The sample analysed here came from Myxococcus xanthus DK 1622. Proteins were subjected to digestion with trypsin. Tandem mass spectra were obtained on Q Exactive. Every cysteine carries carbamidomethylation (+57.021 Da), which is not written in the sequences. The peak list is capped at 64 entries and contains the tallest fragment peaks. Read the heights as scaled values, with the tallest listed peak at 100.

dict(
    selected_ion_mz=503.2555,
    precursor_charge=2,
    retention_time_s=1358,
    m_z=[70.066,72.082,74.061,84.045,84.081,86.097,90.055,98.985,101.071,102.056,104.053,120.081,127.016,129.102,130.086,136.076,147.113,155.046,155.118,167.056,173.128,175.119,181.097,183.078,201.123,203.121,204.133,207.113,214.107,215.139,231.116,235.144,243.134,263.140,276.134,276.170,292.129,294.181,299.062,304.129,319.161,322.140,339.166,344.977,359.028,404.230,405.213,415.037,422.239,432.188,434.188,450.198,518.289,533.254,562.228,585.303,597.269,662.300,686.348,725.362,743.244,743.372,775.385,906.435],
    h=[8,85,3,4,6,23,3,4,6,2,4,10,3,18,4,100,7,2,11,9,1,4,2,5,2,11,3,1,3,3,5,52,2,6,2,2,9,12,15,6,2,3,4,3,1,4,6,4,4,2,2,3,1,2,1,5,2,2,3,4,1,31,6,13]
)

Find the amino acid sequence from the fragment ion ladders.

Neutral precursor mass: 1004.496 Da, from m/z 503.2555 at charge 2+.

y series, C-terminal end first, starting from the mass of water plus a proton (19.018):
y1 147.113: +128.095 = K
y2 294.181: +147.068 = F
y3 422.239: +128.058 = Q
y4 585.303: +163.064 = Y
y5 686.348: +101.045 = T
y6 743.372: +57.024 = G
y7 906.435: +163.063 = Y
From the final y ion to the full peptide (MH+): 99.07 = V

The matched sequence, VYGTYQFK, has a theoretical mass of 1004.497 Da.

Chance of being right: 99%
Identified fragments: 72.082 [Imm-V], 74.061 [Imm-T], 84.045 [Imm-Q-17], 84.081 [Imm-K-17], 101.071 [Imm-Q], 120.081 [Imm-F], 129.102 [y1-18], 130.086 [y1-17], 136.076 [Imm-Y], 147.113 [y1], 235.144 [a2], 263.140 [b2], 276.134 [int. QF], 276.170 [y2-18], 292.129 [int. YQ], 294.181 [y2], 304.129 [int. YGT-18], 322.140 [int. YGT], 404.230 [y3-18], 405.213 [y3-17], 422.239 [y3], 450.198 [int. GTYQ], 585.303 [y4], 686.348 [y5], 725.362 [y6-18], 743.372 [y6], 906.435 [y7]